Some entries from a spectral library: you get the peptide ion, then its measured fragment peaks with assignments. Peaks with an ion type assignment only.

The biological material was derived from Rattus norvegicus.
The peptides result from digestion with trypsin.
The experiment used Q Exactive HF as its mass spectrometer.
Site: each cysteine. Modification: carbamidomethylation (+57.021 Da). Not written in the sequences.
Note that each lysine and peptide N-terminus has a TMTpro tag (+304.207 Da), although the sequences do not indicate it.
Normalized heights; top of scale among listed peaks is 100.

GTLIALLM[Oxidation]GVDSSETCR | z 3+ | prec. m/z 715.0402
<pre>
175.12   14 y(1)
305.21   19 cleaved tag
548.37   34 a(3)
576.37   36 b(3)
689.45   48 b(4)
739.30   26 y(6)
760.49   100 b(5)
854.33   39 y(7)
873.57   36 b(6)
953.40   10 y(8)
1010.42   46 y(9)
1093.46   25 y(10)-CH4SO
1157.46   13 y(10)
1206.54   11 y(11)-CH4SO
</pre>
Certainty: 0.98

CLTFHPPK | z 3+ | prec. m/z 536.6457
<pre>
110.07   98 immonium H
120.08   22 immonium F
195.11   1 internal-PP
235.12   4 internal-HP
257.14   3 internal-FH-CO
285.13   1 internal-FH
305.21   8 cleaved tag
437.25   2 a(1)
451.32   35 y(1)
465.24   17 b(1)
548.37   100 y(2)
550.33   3 a(2)
578.33   16 b(2)
627.41   2 y(3)-H2O
645.42   75 y(3)
651.38   5 a(3)
661.37   18 b(3)-H2O
679.38   52 b(3)
798.45   20 a(4)
808.43   16 b(4)-H2O
826.44   46 b(4)
935.51   15 a(5)
963.50   11 b(5)
1607.92   3 parent
</pre>
Certainty: 0.99

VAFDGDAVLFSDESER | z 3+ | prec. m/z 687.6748
<pre>
120.08   92 immonium F
158.09   6 y(1)-NH3
173.06   9 internal-DG
175.12   30 y(1)
217.08   6 internal-ES
233.16   9 internal-LF-CO
235.11   3 internal-FS
261.16   4 internal-LF
263.10   18 internal-FD
288.08   23 internal-DGD
304.16   4 y(2)
305.21   14 cleaved tag
332.11   4 internal-SDE
334.14   12 internal-AFD
374.17   7 y(3)-NH3
376.29   9 a(1)
391.19   19 y(3)
404.28   64 b(1)
435.15   13 internal-FDGD
475.32   100 b(2)
502.23   6 y(4)-H2O
520.24   41 y(4)
594.39   5 a(3)
622.39   77 b(3)
635.26   23 y(5)
722.30   36 y(6)
737.42   54 b(4)
794.44   5 b(5)
869.36   46 y(7)
891.45   5 b(6)-H2O
892.46   5 b(6)-H2O isotope
909.46   47 b(6)
952.50   4 a(7)
980.50   40 b(7)
982.44   24 y(8)
1079.57   19 b(8)
</pre>
Certainty: 0.99

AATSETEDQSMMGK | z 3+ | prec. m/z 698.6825
<pre>
198.09   8 internal-QS-H2O
199.07   7 internal-SE-H2O
203.10   3 internal-ET-CO
213.09   6 internal-ET-H2O
216.10   4 internal-QS
217.08   3 internal-SE
219.08   2 internal-SM
227.07   5 internal-ED-H2O
231.10   8 internal-ET
244.09   8 internal-DQ
245.08   3 internal-ED
305.21   8 cleaved tag
313.11   10 internal-DQS-H2O
331.12   4 internal-DQS
346.12   10 internal-TED
355.12   2 internal-EDQ-H2O
373.14   2 internal-EDQ
376.25   12 b(1)
447.29   15 b(2)
451.32   21 y(1)
474.18   2 internal-TEDQ
508.34   100 y(2)
530.33   4 b(3)-H2O
548.34   32 b(3)
607.37   2 a(4)
617.36   17 b(4)-H2O
635.37   25 b(4)
639.38   78 y(3)
736.42   7 a(5)
746.40   16 b(5)-H2O
764.41   70 b(5)
770.42   30 y(4)
837.46   3 a(6)
839.44   2 y(5)-H2O
847.45   35 b(6)-H2O
857.45   24 y(5)
865.46   45 b(6)
966.50   5 a(7)
968.49   2 y(6)-NH3
976.49   21 b(7)-H2O
985.51   2 y(6)
994.50   35 b(7)
1091.52   11 b(8)-H2O
1100.54   2 y(7)
1109.53   37 b(8)
1219.57   3 b(9)-H2O
1237.59   4 b(9)
1306.61   26 b(10)-H2O
1324.62   18 b(10)
</pre>
Certainty: 0.99